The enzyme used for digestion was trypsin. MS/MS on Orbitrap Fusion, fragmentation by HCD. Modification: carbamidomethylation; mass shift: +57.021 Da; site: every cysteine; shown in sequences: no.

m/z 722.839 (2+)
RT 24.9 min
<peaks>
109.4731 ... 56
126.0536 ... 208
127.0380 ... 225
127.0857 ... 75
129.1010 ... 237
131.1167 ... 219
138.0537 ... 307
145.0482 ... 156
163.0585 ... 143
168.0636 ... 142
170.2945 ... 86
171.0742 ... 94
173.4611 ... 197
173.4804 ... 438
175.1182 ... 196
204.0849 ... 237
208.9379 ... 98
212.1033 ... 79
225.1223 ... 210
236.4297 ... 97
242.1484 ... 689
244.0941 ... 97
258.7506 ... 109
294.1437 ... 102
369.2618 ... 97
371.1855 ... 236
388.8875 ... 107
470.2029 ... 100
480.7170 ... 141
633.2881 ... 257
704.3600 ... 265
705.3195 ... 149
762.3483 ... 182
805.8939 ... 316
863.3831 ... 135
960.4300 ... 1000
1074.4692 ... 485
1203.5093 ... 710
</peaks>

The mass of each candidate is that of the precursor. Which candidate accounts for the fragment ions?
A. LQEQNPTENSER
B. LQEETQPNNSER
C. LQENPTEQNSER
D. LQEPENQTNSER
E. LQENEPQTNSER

LQENPTEQNSER (C). The matched b and y ions number 5 for A, 5 for B, 9 for C, 5 for D and 7 for E.

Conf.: very strong, 99%
Annotated peaks:
175.1182  y1
225.1223  b2-NH3
242.1484  b2
371.1855  b3
480.7170  y8++
633.2881  y5
863.3831  y7
960.4300  y8
1074.4692  y9
1203.5093  y10